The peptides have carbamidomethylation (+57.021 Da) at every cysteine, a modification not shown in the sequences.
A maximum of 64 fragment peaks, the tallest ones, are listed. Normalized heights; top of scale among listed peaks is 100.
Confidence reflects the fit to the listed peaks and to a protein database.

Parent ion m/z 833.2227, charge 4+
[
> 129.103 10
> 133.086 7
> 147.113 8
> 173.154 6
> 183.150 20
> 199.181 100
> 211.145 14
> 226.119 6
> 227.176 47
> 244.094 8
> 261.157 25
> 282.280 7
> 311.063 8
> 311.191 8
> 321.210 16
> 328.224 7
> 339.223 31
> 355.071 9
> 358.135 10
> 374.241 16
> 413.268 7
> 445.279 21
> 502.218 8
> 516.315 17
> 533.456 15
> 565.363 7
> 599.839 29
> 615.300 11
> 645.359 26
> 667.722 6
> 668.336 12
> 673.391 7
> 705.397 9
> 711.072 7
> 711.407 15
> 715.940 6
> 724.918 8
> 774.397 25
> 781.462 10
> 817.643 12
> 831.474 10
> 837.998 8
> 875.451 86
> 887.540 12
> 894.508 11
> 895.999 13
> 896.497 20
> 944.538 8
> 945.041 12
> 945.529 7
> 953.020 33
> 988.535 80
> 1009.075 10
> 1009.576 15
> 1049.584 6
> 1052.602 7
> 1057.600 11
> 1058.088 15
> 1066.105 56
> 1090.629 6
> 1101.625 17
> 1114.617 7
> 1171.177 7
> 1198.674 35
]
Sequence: IITTTNLHPVKIVMLVNENPLLTEEAALNK as its M+1 isotope
Probability: 0.90
Modifications: none | Chemical formula: C149H254N38O45S | Calculated monoisotopic mass: 3327.8476 Da | Protein match: Ankyrin repeat and MYND domain-containing protein 2 (ANKMY2, Q8IV38) | Neutral mass: 3328.862 Da (M+1 peak) | Order not shown by the fragments: T4-H8, P9-V10, K11-V13, N17-E18
Assigned peaks: 129.10 y1-H2O; 147.11 y1; 183.15 PL-CO internal; 199.18 a2; 211.15 PL internal; 227.18 b2; 244.09 NE internal; 261.16 y2; 328.22 b3; 358.14 NEN internal; 374.24 y3; 445.28 y4; 516.32 y5; 599.84 y11 2+; 645.36 y6; 711.07 b19 3+; 711.41 b19 3+ isotope; 715.94 b13 2+; 774.40 y7; 781.46 b14 2+; 838.00 b15 2+; 875.45 y8; 887.54 b16 2+; 894.51 b8; 988.54 y9; 1009.08 b18 2+; 1009.58 b18 2+ isotope; 1057.60 b19-NH3 2+; 1066.11 b19 2+; 1090.63 b10; 1101.63 y10; 1171.18 b21 2+; 1198.67 y11

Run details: Species sampled: Homo sapiens. Proteins were cut into peptides with trypsin. The data were collected using HCD fragmentation.